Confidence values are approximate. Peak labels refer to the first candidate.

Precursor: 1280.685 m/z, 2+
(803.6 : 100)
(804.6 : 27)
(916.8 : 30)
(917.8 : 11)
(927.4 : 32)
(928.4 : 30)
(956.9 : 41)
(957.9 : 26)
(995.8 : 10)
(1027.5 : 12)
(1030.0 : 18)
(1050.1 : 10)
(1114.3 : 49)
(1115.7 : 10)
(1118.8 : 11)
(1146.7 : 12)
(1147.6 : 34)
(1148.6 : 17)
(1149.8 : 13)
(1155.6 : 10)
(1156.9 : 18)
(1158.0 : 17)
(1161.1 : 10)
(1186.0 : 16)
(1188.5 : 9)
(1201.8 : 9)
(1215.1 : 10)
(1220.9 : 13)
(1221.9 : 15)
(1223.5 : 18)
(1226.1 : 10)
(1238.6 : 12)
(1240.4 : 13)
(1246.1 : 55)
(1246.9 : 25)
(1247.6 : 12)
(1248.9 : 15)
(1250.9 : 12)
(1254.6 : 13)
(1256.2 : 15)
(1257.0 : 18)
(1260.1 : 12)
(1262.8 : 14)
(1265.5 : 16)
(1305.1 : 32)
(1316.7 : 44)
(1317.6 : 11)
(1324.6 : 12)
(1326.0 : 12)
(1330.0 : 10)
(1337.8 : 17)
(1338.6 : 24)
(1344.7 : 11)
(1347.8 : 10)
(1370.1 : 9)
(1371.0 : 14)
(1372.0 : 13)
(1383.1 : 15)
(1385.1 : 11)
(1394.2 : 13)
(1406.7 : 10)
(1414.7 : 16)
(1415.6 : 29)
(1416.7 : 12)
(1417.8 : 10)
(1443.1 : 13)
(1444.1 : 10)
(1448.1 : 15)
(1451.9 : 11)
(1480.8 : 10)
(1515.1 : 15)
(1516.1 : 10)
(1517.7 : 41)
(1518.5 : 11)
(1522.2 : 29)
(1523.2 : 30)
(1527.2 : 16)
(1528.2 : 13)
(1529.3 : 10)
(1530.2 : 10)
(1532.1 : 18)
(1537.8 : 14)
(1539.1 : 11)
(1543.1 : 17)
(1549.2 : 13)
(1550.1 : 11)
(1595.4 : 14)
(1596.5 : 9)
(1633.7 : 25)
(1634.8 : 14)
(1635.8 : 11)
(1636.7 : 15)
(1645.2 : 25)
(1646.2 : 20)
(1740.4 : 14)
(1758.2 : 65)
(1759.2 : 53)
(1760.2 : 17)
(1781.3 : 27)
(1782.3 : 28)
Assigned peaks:
- y7, 803.6
- y8, 916.8
- y11, 1186.0
- y12, 1257.0
- y14, 1443.1
- y17, 1781.3
- b10, 1118.8
- b15, 1532.1
- b16, 1645.2
- b17, 1758.2
- y7 13C, 804.6
- y8 13C, 917.8
- y14 13C, 1444.1
- b16 13C, 1646.2
- b17 13C, 1759.2
- y17 13C, 1782.3
Candidate: TAAFLFEPIQGEAGVILPPEGYIK
Confidence in the match: 85%
Other possibilities: n/a
Calculated monoisotopic mass: 2559.3625 Da
Precursor neutral mass: 2559.355 Da

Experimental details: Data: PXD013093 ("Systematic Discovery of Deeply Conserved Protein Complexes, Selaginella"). Species sampled: Selaginella moellendorffii. Sample conditions: run type: fraction series; material: green tissue; extract: native protein extract, size exclusion chromatography; fraction: SEC fraction 20. Protease: trypsin. These spectra were measured on Orbitrap Fusion Lumos. Fragment tolerance: 0.5 m/z.